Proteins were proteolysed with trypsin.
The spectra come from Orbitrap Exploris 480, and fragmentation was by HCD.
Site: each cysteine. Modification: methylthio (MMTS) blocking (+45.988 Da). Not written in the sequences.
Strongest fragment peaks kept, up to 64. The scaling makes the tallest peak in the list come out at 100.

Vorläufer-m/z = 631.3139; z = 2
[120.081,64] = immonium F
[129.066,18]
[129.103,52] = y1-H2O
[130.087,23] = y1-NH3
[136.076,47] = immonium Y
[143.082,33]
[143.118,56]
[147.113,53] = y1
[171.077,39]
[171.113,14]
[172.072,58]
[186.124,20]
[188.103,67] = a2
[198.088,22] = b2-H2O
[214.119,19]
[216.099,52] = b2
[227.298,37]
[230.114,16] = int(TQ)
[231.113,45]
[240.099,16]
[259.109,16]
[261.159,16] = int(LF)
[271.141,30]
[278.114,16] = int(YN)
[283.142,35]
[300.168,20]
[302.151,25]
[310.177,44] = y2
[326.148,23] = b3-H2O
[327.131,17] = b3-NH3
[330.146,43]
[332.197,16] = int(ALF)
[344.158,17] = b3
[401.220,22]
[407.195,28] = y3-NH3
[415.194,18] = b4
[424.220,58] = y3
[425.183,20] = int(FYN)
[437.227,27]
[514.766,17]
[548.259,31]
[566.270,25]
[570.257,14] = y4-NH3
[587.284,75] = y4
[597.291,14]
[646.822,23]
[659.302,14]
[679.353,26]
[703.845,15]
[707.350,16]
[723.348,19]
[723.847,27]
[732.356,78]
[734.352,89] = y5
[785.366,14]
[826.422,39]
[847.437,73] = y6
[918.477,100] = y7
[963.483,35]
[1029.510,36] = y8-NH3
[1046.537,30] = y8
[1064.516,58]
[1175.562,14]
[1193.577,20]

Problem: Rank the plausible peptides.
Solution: NTQALFYNYK [firm, 99%]

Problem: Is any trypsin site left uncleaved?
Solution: No, none.